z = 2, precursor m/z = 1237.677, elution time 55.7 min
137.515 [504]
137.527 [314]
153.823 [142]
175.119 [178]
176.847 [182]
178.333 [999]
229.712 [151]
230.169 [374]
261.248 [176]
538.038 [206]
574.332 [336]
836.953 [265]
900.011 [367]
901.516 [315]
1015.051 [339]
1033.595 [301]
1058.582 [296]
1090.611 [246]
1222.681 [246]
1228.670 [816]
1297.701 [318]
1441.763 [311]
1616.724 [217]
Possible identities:
  (+229.16)-ESTEK(+229.16)GSPLGEVVEQGITR (very strong, 99%)
Elemental formula: C100[13C]8H182N26[15N]2O37 | Share of listed intensity explained: 59% | Backbone bonds with an ion: 10 of 18 | Species: Homo sapiens
Peak identities:
175.119 y1
230.169 whole tag
574.332 y5
836.953 b12^2
900.011 y15^2
901.516 y8
1015.051 b15^2
1033.595 b5
1058.582 y18^2
1090.611 b6
1228.670 p-H2O^2
1297.701 y12
1441.763 y14

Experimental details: The sample derives from Homo sapiens. Sample conditions: material: cultured cells. Digestion protease: trypsin. Tandem mass spectra were obtained on Orbitrap Fusion Lumos by means of HCD fragmentation.